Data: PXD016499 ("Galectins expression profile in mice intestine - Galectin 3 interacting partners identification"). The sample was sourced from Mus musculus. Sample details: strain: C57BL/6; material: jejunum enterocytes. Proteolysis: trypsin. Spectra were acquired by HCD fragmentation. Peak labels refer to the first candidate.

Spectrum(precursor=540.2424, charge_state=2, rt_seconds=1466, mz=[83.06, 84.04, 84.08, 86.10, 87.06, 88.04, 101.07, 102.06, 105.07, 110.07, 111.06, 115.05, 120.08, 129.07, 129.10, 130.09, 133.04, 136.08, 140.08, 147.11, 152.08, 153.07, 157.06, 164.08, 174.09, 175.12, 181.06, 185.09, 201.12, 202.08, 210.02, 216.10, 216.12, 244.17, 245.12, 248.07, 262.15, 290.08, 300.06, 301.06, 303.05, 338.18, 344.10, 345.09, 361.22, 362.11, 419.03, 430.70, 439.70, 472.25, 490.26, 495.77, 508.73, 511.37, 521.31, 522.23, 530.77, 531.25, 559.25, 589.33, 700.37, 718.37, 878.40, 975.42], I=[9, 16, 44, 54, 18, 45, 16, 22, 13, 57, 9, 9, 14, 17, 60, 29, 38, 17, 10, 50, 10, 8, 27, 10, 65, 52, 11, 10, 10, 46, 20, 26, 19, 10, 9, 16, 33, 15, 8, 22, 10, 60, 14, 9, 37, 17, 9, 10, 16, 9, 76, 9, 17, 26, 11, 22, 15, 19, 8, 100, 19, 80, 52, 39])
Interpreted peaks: 175.12 y1 +R | 262.15 y2 +S | 361.22 y3 +V | 490.26 y4 +E | 589.33 y5 +V | 718.37 y6 +E | 878.40 y7 +C[Carbamidomethyl] | 439.70 y7(2+) | 202.08 b2 +NS | 362.11 b3 +C[Carbamidomethyl] | 245.12 y2-NH3 | 472.25 y4-H2O | 700.37 y6-H2O | 430.70 y7-H2O(2+) | 344.10 b3-H2O | 345.09 b3-NH3 | 87.06 a1 | 174.09 a2 | 248.07 internal-SC[Carbamidomethyl] | 290.08 internal-C[Carbamidomethyl]E | 84.04 Imm-E-H2O | 102.06 Imm-E | 133.04 Imm-C(cam)
Candidate: NSC[Carbamidomethyl]EVEVSR
Assignment confidence: near certain
Calculated monoisotopic mass: 1078.4713 Da
Precursor mass error: -1.0 ppm
Intensity explained: 46%
Backbone bonds with an ion: 7 of 8
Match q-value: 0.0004
From protein: Hepatocyte nuclear factor 4-gamma (Hnf4g, Q9WUU6)
Location: 206-214
Neutral mass: 1078.470 Da
Residues the ladder does not order: N1-S2